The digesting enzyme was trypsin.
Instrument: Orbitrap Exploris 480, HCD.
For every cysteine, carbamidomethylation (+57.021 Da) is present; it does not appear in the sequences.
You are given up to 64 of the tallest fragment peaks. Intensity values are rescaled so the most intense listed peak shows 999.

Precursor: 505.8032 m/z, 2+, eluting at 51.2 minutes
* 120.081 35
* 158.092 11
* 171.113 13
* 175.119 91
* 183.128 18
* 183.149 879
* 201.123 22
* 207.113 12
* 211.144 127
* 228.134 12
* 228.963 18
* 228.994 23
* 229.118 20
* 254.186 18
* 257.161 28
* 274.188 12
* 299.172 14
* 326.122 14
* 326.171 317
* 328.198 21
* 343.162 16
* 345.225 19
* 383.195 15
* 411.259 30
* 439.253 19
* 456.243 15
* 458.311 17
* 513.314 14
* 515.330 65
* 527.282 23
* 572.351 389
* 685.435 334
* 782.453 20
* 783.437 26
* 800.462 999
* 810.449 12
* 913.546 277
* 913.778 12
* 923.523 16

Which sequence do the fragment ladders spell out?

With m/z 505.8032 and charge 2+, the precursor has a neutral mass of 1009.592 Da.

y ladder as read from the C-terminus, with water plus a proton (19.018) as the base:
y1 175.119: +156.101 = R
y2 274.188: +99.069 = V
y3 345.225: +71.037 = A
y4 458.311: +113.086 = L/I
y5 515.330: +57.019 = G
y6 572.351: +57.021 = G
y7 685.435: +113.084 = L/I
y8 800.462: +115.027 = D
y9 913.546: +113.084 = L/I
Remainder from the last y ion to MH+: 97.05 = P

Starting from a proton (1.007), the b series reads from the N-terminus:
b2 211.144: +210.137 = possibly L/I + P (order not shown)
b3 326.171: +115.027 = D
b4 439.253: +113.082 = L/I

The peptide in the match is PIDLGGLAVR, at 1009.592 Da by calculation. The ladders do not distinguish L from I.

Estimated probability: 99%
Labelled peaks:
* 800.462 = y8
* 183.149 = a2
* 572.351 = y6
* 685.435 = y7
* 326.171 = b3
* 913.546 = y9
* 211.144 = b2
* 175.119 = y1
* 515.330 = y5
* 411.259 = a4
* 257.161 = y2-NH3
* 783.437 = y8-NH3
* 201.123 = int(ID-CO)
* 328.198 = y3-NH3
* 229.118 = int(ID)
* 782.453 = y8-H2O
* 345.225 = y3
* 439.253 = b4
* 458.311 = y4
* 343.162 = int(DLGG)
* 299.172 = int(GGLA)
* 171.113 = int(LG)
* 228.134 = int(LGG)
* 274.188 = y2
* 158.092 = y1-NH3